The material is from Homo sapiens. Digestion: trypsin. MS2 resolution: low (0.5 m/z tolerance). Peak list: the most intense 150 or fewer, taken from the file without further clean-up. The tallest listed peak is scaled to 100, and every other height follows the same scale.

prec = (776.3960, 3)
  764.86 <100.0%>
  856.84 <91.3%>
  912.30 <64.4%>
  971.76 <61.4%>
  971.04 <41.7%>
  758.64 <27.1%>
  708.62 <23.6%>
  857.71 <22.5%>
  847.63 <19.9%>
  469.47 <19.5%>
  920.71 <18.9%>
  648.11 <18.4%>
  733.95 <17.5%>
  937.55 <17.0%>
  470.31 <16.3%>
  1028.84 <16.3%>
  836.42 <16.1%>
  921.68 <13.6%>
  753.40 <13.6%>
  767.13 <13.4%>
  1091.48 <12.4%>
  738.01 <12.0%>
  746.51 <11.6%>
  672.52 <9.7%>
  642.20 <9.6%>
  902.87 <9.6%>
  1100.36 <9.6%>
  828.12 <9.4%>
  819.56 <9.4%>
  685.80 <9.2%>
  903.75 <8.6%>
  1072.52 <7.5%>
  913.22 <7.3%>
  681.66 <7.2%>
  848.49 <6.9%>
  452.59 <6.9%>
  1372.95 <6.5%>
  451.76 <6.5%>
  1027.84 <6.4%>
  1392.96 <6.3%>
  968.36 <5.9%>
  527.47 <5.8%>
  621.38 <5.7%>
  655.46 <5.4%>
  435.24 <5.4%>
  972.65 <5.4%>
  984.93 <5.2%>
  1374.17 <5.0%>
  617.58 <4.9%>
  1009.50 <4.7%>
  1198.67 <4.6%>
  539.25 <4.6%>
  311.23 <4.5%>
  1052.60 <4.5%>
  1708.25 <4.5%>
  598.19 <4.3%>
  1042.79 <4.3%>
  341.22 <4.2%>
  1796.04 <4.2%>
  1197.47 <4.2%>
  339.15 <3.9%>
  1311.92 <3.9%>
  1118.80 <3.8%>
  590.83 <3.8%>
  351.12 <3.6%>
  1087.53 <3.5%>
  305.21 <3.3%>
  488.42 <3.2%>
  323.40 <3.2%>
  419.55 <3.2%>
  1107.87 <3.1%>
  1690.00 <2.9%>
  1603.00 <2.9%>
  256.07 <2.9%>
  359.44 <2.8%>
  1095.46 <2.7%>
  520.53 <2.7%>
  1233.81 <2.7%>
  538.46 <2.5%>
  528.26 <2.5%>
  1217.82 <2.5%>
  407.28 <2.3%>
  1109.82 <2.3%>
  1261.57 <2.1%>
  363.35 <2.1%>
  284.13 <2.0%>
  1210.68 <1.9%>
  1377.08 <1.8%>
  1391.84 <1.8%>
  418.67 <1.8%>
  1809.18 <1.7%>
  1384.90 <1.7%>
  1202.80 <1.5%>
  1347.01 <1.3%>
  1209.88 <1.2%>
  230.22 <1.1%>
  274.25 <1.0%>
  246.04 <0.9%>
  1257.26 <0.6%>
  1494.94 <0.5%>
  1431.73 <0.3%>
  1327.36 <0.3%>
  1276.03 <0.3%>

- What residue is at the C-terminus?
  The residue is lysine (K).

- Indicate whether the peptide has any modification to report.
  No, none.

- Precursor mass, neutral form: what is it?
  Subtract 1.00728 from the m/z and multiply the result by 3: 2326.166 Da.

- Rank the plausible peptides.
  #1 EGSITQGTPLKYDTGASTTGSKK, 0.99

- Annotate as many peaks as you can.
  520.53 -> y5; 621.38 -> y6; 311.23 -> y6^2; 836.42 -> y9; 937.55 -> y10; 469.47 -> y10^2; 1052.60 -> y11; 672.52 -> y13^2; 828.12 -> y16^2; 856.84 -> y17^2; 920.71 -> y18^2; 971.04 -> y19^2; 648.11 -> y19^3; 1027.84 -> y20^2; 685.80 -> y20^3; 488.42 -> b5; 746.51 -> b14^2; 1091.48 -> b22^2; 847.63 -> y17-H2O^2; 256.07 -> b3-H2O; 655.46 -> b7-H2O; 708.62 -> y7 or y21-H2O^3

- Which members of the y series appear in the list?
  y5, y6, y9, y10, y11, y13, y16, y17, y18, y19 and y20.